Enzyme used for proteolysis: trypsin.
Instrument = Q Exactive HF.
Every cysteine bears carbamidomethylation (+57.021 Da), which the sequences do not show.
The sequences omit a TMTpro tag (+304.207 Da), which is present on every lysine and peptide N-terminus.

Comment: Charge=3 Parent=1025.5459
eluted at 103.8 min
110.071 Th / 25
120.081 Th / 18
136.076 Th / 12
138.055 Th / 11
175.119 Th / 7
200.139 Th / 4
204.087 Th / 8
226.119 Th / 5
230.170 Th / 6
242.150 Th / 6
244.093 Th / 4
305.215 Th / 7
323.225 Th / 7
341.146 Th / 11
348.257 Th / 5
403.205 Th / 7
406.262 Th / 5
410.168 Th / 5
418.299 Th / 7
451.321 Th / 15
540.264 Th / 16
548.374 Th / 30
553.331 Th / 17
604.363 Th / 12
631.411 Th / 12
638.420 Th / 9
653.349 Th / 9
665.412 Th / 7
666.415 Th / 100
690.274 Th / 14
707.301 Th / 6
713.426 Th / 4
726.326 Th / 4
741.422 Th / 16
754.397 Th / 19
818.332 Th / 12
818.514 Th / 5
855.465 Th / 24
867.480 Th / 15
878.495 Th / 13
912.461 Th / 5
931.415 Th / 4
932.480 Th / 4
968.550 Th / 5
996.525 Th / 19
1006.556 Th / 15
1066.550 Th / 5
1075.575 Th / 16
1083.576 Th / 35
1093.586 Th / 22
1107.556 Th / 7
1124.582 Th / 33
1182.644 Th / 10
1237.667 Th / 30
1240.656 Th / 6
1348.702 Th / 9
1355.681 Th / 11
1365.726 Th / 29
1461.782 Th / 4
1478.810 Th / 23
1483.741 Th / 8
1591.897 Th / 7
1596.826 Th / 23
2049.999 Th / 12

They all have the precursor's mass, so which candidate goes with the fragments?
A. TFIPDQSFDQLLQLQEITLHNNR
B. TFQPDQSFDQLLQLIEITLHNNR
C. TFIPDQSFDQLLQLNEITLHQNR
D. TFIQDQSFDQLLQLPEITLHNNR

Option: A; peptide: TFIPDQSFDQLLQLQEITLHNNR. The counts of b and y ions that match are 22 for A, 9 for B, 16 for C and 13 for D.

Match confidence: firm
Annotation:
mz,ion
110.071,immonium H
120.081,immonium F
175.119,y(1)
242.150,int(QL)
244.093,int(DQ)
305.215,intact tag
341.146,int(PDQ)
403.205,y(3)
406.262,b(1)
540.264,y(4)
553.331,b(2)
638.420,a(3)
653.349,y(5)
666.415,b(3)
690.274,int(PDQSFD)
754.397,y(6)
867.480,y(7)
878.495,b(5)
996.525,y(8)
1006.556,b(6)
1075.575,b(7)-H2O
1093.586,b(7)
1107.556,y(9)-NH3
1124.582,y(9)
1237.667,y(10)
1240.656,b(8)
1348.702,y(11)-NH3
1355.681,b(9)
1365.726,y(11)
1461.782,y(12)-NH3
1478.810,y(12)
1483.741,b(10)
1591.897,y(13)
1596.826,b(11)